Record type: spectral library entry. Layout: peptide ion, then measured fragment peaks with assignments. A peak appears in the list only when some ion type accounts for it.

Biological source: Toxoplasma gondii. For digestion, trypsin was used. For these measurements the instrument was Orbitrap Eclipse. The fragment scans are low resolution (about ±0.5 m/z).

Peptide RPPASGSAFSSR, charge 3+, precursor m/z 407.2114
120.0, 100 Imm-F
175.2, 40 y1
244.2, 15 y2-18
254.3, 24 b2
262.3, 15 y2
349.2, 58 y3
350.1, 18 y3 iso1
422.3, 22 b4
478.3, 11 y4-18
491.2, 8 b5-18
496.3, 85 y4
497.3, 20 y4 iso1
509.3, 12 b5
550.3, 9 y5-17
566.4, 22 b6
567.4, 34 y5
568.3, 12 y5 iso1
653.4, 19 b7
654.4, 20 y6
Confidence in the match: 99%

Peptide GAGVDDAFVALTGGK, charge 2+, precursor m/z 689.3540
101.1, 21 a2
120.1, 13 Imm-F
129.1, 92 b2
147.1, 9 y1
186.1, 53 b3
204.1, 11 y2
244.2, 10 y3-17
261.1, 24 y3
285.2, 14 b4
362.3, 44 y4
363.3, 15 y4 iso1
382.2, 10 b5-18
458.3, 12 y5-17
475.3, 44 y5
476.5, 11 y5 iso1
497.2, 15 b6-18
546.4, 64 y6
547.3, 25 y6 iso1
645.5, 57 y7
646.4, 25 y7 iso1
680.4, 21 precursor-18^2
733.3, 11 b8
792.5, 59 y8
793.6, 31 y8 iso1
863.6, 55 y9
864.6, 29 y9 iso1
961.6, 10 y10-17
978.6, 36 y10
979.6, 22 y10 iso1
1093.7, 100 y11
1094.7, 78 y11 iso1
Confidence in the match: 99%

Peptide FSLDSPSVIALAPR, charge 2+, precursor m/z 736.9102
235.1, 21 b2
272.2, 30 y2
343.3, 26 y3
463.2, 15 b4
527.4, 26 y5
563.4, 15 y11^2
640.6, 46 y6
641.4, 14 y6 iso1
826.7, 33 y8
827.6, 16 y8 iso1
923.7, 100 y9
924.6, 48 y9 iso1
1010.7, 34 y10
1011.7, 24 y10 iso1
1125.8, 42 y11
1126.7, 26 y11 iso1
1238.9, 12 y12
Confidence in the match: 98%